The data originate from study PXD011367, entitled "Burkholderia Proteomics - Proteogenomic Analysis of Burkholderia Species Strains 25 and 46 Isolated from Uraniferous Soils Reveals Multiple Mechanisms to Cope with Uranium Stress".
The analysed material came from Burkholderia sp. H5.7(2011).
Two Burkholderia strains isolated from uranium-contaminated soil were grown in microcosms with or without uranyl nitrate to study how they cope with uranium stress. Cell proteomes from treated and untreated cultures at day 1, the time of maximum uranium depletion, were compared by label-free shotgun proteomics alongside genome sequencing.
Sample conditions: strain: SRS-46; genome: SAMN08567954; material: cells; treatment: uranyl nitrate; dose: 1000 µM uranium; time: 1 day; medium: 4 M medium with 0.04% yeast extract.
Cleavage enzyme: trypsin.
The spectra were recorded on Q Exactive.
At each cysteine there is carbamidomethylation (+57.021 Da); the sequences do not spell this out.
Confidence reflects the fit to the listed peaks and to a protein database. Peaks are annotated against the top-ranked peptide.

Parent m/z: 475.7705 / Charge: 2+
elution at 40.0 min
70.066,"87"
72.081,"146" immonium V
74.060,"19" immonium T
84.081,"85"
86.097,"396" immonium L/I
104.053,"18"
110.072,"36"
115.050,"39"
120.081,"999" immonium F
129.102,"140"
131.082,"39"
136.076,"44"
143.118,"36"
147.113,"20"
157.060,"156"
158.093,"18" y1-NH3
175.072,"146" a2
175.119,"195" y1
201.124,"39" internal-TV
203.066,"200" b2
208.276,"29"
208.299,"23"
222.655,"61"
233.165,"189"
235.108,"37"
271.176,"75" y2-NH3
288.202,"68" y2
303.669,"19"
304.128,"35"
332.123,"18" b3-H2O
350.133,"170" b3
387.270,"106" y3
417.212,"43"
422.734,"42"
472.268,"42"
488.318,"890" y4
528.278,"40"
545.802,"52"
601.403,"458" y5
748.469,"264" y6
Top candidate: SDFITVLR
Estimated probability: 99%
Could also be: none in contention
Chemical formula: C43H71N11O13 | Calculated monoisotopic mass: 949.5233 Da | Bonds covered: 6 of 7 | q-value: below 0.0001 | Measured neutral mass: 949.526 Da | Residues whose order the peaks leave open: S1-D2